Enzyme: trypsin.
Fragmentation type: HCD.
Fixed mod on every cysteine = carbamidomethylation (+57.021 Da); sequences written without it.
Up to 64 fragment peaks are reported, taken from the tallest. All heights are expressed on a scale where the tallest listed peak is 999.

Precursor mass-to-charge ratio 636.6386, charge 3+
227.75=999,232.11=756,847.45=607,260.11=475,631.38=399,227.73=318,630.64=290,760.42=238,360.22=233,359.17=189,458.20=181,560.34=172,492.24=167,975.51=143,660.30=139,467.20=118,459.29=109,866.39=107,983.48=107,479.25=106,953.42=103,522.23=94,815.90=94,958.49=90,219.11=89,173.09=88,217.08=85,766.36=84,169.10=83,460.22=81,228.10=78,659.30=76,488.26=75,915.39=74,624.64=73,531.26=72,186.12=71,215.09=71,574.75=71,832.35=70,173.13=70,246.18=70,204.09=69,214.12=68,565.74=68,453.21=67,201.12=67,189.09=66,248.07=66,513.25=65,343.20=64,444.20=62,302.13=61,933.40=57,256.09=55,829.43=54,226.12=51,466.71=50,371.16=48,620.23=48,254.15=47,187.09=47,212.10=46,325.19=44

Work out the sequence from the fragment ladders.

The precursor, m/z 636.6386 with charge state 3+, has neutral mass 1906.894 Da.

y ladder as read from the C-terminus, with water plus a proton (19.018) as the base:
y2 246.18: +227.16 = possibly K + V (order not shown)
y3 360.22: +114.04 = N
y4 459.29: +99.07 = V
y5 560.34: +101.05 = T
y6 631.38: +71.04 = A
y7 760.42: +129.04 = E
y8 847.45: +87.03 = S
y9 975.51: +128.06 = Q
Spacing between the final y ion and MH+: 932.39 = residues not identified by this step

b ladder, starting at 1.007 for a proton, read from the N-terminus:
b2 260.11: +259.10 = possibly C(+57.02) + V, or M + Q (order not shown)
b3 359.17: +99.06 = V
b4 460.22: +101.05 = T
b5 531.26: +71.04 = A
b6 660.30: +129.04 = E
b8 832.35: +172.05 = possibly D + G (order not shown)
b9 933.40: +101.05 = T

Reading, N- to C-terminus: [259.10 Da]VTAE[172.05 Da]TQSEATVN[227.16 Da] (unresolved stretches are given as masses).

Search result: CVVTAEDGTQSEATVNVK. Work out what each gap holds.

259.10 = C[Carbamidomethyl]V (calculated 259.099)
172.05 = DG (calculated 172.048)
227.16 = VK (calculated 227.163)
The whole peptide comes to 1906.894 Da, against 1906.894 measured.

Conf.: very strong, 99%
Fragment assignments:
246.18	y2
360.22	y3
459.29	y4
560.34	y5
631.38	y6
760.42	y7
847.45	y8
975.51	y9
488.26	y9++
260.11	b2
359.17	b3
460.22	b4
531.26	b5
660.30	b6
832.35	b8
933.40	b9
343.20	y3-NH3
958.49	y9-NH3
479.25	y9-H2O++
766.36	y15-H2O++
815.90	y16-H2O++
513.25	b5-H2O
915.39	b9-H2O
232.11	a2
630.64	precursor-H2O+++
173.09	int. TA
173.13	int. VT-CO
186.12	int. VN-CO
189.09	int. SE-CO
201.12	int. VT
214.12	int. VN
217.08	int. SE
302.13	int. TAE